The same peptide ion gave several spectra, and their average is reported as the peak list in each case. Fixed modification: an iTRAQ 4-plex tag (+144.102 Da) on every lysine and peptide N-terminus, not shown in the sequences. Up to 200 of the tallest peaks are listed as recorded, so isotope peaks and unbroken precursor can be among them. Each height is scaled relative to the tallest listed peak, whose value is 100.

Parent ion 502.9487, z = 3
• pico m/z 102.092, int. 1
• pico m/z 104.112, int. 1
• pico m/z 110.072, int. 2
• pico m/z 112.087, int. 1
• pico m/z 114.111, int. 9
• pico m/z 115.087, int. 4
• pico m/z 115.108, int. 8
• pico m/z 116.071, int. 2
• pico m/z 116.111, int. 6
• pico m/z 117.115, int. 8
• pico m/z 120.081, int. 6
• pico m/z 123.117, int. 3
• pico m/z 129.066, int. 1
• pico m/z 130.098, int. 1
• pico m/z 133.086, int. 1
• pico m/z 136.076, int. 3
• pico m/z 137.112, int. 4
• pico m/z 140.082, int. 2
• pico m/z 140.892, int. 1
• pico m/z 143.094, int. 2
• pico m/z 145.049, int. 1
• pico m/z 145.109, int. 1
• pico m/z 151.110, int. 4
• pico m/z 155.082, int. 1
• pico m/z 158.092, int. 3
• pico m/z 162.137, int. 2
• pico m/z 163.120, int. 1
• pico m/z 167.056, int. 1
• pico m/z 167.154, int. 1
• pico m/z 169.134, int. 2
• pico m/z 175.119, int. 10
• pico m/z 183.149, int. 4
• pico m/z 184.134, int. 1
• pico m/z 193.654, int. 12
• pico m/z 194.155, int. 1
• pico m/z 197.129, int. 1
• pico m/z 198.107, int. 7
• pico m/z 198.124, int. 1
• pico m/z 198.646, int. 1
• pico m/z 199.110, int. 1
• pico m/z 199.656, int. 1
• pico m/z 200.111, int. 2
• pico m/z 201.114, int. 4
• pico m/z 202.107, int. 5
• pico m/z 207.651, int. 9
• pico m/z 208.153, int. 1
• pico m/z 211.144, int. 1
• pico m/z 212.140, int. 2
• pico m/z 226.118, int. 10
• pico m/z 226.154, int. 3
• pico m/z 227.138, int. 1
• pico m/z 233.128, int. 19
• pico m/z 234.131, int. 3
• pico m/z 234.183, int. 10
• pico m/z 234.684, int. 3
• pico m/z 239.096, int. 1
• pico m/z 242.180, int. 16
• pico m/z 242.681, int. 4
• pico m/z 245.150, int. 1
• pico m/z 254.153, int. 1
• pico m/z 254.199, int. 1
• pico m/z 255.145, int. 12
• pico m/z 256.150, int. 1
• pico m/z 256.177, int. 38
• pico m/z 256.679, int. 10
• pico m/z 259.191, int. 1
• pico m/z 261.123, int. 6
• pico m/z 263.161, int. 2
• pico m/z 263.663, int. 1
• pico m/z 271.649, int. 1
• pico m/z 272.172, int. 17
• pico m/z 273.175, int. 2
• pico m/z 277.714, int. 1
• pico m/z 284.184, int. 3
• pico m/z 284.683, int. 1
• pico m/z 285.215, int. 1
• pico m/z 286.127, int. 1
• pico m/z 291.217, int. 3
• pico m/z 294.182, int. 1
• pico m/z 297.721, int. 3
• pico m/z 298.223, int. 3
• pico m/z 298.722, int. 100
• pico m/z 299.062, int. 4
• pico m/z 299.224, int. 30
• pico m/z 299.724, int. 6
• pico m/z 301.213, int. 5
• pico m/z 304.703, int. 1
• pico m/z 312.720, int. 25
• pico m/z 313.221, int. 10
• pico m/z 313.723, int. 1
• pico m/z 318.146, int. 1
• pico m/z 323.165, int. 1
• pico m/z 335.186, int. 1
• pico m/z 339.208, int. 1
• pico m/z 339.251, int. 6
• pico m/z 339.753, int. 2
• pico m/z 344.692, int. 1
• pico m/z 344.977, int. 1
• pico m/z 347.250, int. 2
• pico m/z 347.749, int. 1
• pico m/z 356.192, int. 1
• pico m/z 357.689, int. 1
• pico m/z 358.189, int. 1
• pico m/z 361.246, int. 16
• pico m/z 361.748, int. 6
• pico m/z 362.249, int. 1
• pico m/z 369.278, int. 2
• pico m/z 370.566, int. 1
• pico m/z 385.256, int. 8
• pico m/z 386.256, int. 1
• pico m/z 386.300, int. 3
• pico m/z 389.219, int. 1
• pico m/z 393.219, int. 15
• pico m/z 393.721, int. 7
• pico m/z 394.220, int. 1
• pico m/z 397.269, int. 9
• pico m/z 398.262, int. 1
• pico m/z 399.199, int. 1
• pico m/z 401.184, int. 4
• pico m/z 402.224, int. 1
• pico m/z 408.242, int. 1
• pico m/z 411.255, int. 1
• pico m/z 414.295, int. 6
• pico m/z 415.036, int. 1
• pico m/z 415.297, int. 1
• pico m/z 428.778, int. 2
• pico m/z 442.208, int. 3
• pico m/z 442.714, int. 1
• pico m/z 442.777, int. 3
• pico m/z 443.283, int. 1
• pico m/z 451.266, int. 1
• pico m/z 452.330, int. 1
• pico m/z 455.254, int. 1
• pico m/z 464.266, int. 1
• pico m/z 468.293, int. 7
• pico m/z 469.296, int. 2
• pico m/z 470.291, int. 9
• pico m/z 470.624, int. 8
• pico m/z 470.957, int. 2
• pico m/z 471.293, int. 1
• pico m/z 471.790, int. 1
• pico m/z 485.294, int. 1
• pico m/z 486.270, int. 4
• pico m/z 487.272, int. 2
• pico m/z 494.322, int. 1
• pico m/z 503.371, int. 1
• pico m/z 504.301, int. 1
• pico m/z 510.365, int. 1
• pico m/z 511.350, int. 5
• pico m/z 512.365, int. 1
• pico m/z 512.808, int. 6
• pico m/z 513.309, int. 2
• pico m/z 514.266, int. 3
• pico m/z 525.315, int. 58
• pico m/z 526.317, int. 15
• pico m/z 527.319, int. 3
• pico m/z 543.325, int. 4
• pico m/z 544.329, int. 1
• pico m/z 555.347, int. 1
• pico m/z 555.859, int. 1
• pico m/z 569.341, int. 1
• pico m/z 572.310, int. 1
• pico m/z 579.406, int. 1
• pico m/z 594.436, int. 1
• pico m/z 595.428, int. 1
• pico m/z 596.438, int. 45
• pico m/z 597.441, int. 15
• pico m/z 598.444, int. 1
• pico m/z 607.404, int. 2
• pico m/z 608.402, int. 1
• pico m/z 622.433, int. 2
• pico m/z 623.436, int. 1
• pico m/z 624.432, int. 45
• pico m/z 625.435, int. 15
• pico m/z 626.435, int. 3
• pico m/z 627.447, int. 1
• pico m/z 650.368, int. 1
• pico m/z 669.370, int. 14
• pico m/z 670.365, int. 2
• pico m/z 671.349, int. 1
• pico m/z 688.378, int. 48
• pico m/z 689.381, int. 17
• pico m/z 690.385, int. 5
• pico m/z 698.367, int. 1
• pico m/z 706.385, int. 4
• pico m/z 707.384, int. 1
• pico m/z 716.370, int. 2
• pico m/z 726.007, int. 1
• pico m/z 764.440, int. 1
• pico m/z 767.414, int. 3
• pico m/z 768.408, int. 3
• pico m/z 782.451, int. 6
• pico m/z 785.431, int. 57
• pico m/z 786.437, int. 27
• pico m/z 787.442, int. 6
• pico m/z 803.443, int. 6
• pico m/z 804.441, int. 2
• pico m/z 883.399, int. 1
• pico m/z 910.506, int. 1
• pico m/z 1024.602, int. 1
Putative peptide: RLPIPYGT[Phospho]LPR [high, 99%]
PTMs: phosphorylation on T8
Calculated mass: 1505.8241 Da
Backbone bonds with an ion: 9 of 10
Protein match: Sodium channel protein type 7 subunit alpha (Scn7a, B1AYL1)
What each peak is:
  112.09 imm. R-NH3
  114.11 reporter ion
  115.11 reporter ion
  116.11 reporter ion
  117.12 reporter ion
  136.08 imm. Y
  145.11 tag ion
  151.11 b1^2
  158.09 y1-NH3
  175.12 y1
  183.15 int LP-CO
  198.65 b2-H2O^2
  207.65 b2^2
  208.15 b2^2 iso1
  211.14 int LP
  233.13 int PY-CO
  234.13 int PY-CO iso1
  255.15 y2-NH3
  256.15 y2-NH3 iso1
  256.18 b3^2
  256.68 b3^2 iso1
  261.12 int PY
  263.16 y5-H3PO4^2
  263.66 y5-H3PO4^2 iso1
  272.17 y2
  273.18 y2 iso1
  301.21 b1
  312.72 b4^2
  313.22 b4^2 iso1
  313.72 b4^2 iso2
  318.15 int PYG
  344.69 y6-H3PO4^2
  361.25 b5^2
  361.75 b5^2 iso1
  362.25 b5^2 iso2
  385.26 y3
  386.26 y3 iso1
  386.30 a2
  393.22 y7-H3PO4^2
  393.72 y7-H3PO4^2 iso1
  394.22 y7-H3PO4^2 iso2
  397.27 b2-NH3
  414.30 b2
  415.30 b2 iso1
  442.21 y7^2
  442.71 y7^2 iso1
  442.78 b6^2
  443.28 b6^2 iso1
  468.29 y4-H3PO4
  469.30 y4-H3PO4 iso1
  470.29 prec-H3PO4^3
  470.62 prec-H3PO4^3 iso1
  470.96 prec-H3PO4^3 iso2
  471.29 prec-H3PO4^3 iso3
  494.32 b3-NH3
  511.35 b3
  512.81 b8-H3PO4^2
  513.31 b8-H3PO4^2 iso1
  525.32 y5-H3PO4
  526.32 y5-H3PO4 iso1
  527.32 y5-H3PO4 iso2
  596.44 a4
  597.44 a4 iso1
  598.44 a4 iso2
  607.40 b4-NH3
  608.40 b4-NH3 iso1
  624.43 b4
  625.44 b4 iso1
  626.44 b4 iso2
  627.45 b4 iso3
  688.38 y6-H3PO4
  689.38 y6-H3PO4 iso1
  690.39 y6-H3PO4 iso2
  785.43 y7-H3PO4
  786.44 y7-H3PO4 iso1
  787.44 y7-H3PO4 iso2
  1024.60 b8-H3PO4

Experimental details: Material from Mus musculus was analysed. Fragmentation technique: HCD.